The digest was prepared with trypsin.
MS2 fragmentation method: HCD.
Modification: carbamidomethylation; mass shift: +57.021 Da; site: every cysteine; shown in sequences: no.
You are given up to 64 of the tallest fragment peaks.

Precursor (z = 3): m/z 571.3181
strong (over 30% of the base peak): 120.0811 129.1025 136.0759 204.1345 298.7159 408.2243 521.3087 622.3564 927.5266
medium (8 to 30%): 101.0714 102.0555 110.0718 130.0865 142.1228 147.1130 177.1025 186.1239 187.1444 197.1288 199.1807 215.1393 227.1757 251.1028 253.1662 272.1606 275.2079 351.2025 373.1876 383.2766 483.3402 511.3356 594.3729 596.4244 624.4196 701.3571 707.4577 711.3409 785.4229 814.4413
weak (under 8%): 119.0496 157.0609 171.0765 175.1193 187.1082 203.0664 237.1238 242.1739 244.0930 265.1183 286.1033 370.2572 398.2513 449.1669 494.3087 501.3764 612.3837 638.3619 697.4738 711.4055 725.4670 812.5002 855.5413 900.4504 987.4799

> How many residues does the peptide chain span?
Its length is 15 residues.

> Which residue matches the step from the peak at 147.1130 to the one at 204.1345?
Gap of 57.0215 observed, consistent with residue mass 57.0215 for glycine (G).

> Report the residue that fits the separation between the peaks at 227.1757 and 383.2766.
Peak-to-peak difference 156.1009; matches arginine (R), residue mass 156.1011.

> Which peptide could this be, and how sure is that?
* ILRQLTSDYTIGFGK (prob. 99%)

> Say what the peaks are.
101.0714  imm. Q
120.0811  imm. F
129.1025  y1-H2O
130.0865  y1-NH3
136.0759  imm. Y
147.1130  y1
186.1239  y2-H2O
187.1082  y2-NH3
187.1444  LT-CO internal
197.1288  LT-H2O internal
199.1807  a2
203.0664  SD internal
204.1345  y2
215.1393  LT internal
227.1757  b2
237.1238  YT-CO internal
265.1183  YT internal
272.1606  TIG internal
351.2025  y3
383.2766  b3
398.2513  LRQ internal
408.2243  y4
483.3402  a4
494.3087  b4-NH3
511.3356  b4
521.3087  y5
596.4244  a5
622.3564  y6
624.4196  b5
697.4738  a6
707.4577  b6-H2O
725.4670  b6
785.4229  y7
812.5002  b7
900.4504  y8
927.5266  b8
987.4799  y9

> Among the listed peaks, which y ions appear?
y1, y2, y3, y4, y5, y6, y7, y8 and y9.

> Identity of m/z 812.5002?
The ion observed at m/z 812.5002 is b7. It represents the first 7 residues (ILRQLTS), charge 1+.